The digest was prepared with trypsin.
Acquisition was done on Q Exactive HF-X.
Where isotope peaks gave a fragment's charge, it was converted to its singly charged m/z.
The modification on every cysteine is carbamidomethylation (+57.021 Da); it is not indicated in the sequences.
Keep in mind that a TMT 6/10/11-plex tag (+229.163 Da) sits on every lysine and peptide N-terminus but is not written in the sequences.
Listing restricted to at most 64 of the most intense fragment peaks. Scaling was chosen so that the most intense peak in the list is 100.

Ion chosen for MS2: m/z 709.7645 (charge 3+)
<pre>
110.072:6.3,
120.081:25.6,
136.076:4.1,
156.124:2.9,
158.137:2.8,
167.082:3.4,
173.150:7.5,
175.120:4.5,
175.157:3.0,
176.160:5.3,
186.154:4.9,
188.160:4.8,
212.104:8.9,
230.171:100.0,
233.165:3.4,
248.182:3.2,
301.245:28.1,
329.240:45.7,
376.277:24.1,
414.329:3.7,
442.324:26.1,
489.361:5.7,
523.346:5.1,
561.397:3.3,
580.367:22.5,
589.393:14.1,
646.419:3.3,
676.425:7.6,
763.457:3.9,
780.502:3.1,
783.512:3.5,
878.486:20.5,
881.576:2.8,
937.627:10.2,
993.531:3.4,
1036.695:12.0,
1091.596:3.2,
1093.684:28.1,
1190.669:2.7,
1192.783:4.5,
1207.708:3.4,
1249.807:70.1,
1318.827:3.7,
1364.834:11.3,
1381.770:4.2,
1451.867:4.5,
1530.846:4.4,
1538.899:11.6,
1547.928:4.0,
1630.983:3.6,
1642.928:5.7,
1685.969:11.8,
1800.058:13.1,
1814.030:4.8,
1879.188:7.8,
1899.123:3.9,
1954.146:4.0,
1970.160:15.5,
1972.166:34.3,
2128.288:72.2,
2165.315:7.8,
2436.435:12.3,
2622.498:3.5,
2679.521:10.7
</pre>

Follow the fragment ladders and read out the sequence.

With a charge of 3+, the precursor at m/z 709.7645 amounts to 2126.272 Da as a neutral molecule.

y ions, from the C-terminus, starting at water plus a proton (19.018):
y1 376.277: +357.259 = K(+229.16)
y2 523.346: +147.069 = F
y3 580.367: +57.021 = G
y4 937.627: +357.260 = K(+229.16)
y5 1036.695: +99.068 = V
y ion 1192.783: +156.088 = a gap consistent with R, or G + V
y ion 1249.807: +57.024 = G
y ion 1364.834: +115.027 = perhaps D
y ion 1451.867: +87.033 = S
y ion 1538.899: +87.032 = S
y ion 1685.969: +147.070 = F
Gap from the last y ion to MH+: 441.31 = a gap consistent with L/I + V, after taking off the terminal +229.16

We read the b series from the N-terminus, starting from a proton (1.007):
b1 329.240: +328.233 = V with the terminal +229.16
b2 442.324: +113.084 = L/I
b3 589.393: +147.069 = F
b4 676.425: +87.032 = S
b5 763.457: +87.032 = S
b6 878.486: +115.029 = perhaps D
b ion 1091.596: +213.110 = a gap consistent with G + R, or N + V
b ion 1190.669: +99.073 = V
b ion 1547.928: +357.259 = K(+229.16)
Remaining mass between the last b ion and MH+ - H2O: 561.34 = a gap, left open

Combined: VLFSS<gap 115.029>G<gap 156.088>VKGFK. These steps give only the mass of each gap. Each L may be isoleucine.

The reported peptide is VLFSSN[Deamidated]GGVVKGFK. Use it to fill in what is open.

Gap 115.029 -> N[Deamidated] (115.027)
Gap 156.088 -> GV (156.090)
The whole peptide comes to 2126.271 Da, against 2126.272 measured.

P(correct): 99%
Labelled peaks: y1 = 376.277, y2 = 523.346, y3 = 580.367, y4 = 937.627, y5 = 1036.695, y7 = 1192.783, y8 = 1249.807, y9 = 1364.834, y10 = 1451.867, y11 = 1538.899, y12 = 1685.969, b1 = 329.240, b2 = 442.324, b3 = 589.393, b4 = 676.425, b5 = 763.457, b6 = 878.486, b9 = 1091.596, b10 = 1190.669, b11 = 1547.928, a1 = 301.245, a2 = 414.329, a3 = 561.397, Imm-F = 120.081, tag ion = 230.171